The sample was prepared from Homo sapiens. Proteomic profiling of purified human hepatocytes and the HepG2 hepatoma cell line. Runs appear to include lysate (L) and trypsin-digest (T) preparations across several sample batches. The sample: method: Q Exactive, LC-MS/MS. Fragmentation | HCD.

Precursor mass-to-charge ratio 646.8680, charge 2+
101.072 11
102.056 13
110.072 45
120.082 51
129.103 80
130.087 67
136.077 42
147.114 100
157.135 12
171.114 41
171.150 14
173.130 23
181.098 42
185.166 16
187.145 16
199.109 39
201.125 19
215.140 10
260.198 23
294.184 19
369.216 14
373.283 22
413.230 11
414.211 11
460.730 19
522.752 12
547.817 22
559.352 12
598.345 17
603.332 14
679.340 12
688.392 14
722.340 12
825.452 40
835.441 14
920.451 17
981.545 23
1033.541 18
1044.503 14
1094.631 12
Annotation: 147.11 (y1), 260.20 (y2), 373.28 (y3), 559.35 (y5), 688.39 (y6), 825.45 (y7), 413.23 (y7++), 981.55 (y9), 1094.63 (y10), 547.82 (y10++), 598.35 (y11++), 199.11 (b2), 369.22 (b4), 920.45 (b9), 460.73 (b9++), 1033.54 (b10), 129.10 (y1-H2O), 130.09 (y1-NH3), 181.10 (b2-H2O), 294.18 (b3-H2O), 171.11 (a2), 187.15 (int TL-CO), 215.14 (int TL), 102.06 (E immonium), 110.07 (H immonium)
First choice: PTLGVHEADLLK (99%)
Modified residues: none; Molecular formula: C58H97N15O18; Matched intensity: 72%; Cleavages seen: 10 of 11; Source protein: NAD(P) transhydrogenase, mitochondrial (NNT, Q13423); Position in protein: 135-146; Observed mass: 1291.721 Da; Residues the ladder does not order: A8-D9